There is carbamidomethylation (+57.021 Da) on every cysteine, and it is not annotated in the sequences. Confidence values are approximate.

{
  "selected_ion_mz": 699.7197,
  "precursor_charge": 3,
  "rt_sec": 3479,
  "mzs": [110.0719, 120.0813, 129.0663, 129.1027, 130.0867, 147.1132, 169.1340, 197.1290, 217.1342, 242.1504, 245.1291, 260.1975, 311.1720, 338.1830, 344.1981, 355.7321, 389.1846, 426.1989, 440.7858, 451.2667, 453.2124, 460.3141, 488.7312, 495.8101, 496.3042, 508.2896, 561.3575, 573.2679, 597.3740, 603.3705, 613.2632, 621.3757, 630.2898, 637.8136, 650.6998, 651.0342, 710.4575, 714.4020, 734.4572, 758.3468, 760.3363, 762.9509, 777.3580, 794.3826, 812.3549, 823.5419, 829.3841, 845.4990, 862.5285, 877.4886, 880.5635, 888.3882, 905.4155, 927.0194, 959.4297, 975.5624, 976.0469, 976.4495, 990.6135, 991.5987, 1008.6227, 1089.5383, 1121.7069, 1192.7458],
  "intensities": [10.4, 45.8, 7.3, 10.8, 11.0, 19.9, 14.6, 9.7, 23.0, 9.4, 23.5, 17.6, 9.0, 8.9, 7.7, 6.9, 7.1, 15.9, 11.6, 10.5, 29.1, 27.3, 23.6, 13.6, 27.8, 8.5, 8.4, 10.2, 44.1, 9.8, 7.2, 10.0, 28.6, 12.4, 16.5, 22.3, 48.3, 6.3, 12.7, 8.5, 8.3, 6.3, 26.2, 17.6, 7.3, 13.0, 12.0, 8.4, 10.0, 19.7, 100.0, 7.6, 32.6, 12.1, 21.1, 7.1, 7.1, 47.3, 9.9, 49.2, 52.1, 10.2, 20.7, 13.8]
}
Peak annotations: y1 147.1132, y2 260.1975, y4 460.3141, y5 597.3740, y6 710.4575, y6^2+ 355.7321, y7 823.5419, y8 880.5635, y8^2+ 440.7858, y9 1008.6227, y10 1121.7069, y10^2+ 561.3575, y11 1192.7458, y14^2+ 762.9509, y16^2+ 877.4886, y17^2+ 927.0194, b2 245.1291, b3 344.1981, b5 573.2679, b6 630.2898, b7 777.3580, b8 905.4155, b9 976.4495, b10 1089.5383, y1-H2O 129.1027, y1-NH3 130.0867, y9-H2O 990.6135, y9-NH3 991.5987, y9-H2O^2+ 495.8101, y9-NH3^2+ 496.3042, b6-NH3 613.2632, b7-NH3 760.3363, b8-NH3 888.3882, b9-NH3 959.4297, a2 217.1342, int(LQ) 242.1504, int(IHS) 338.1830, int(IIHS) 451.2667, H immonium 110.0719, F immonium 120.0813
Ranked matches:
  PFVNDGFQALQGIIHSILK, probability 50%
  FPVNDGFQALQGIIHSILK, probability 25%
The order of two neighbouring residues is in doubt.

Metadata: Species sampled: Homo sapiens. Fragmented using HCD.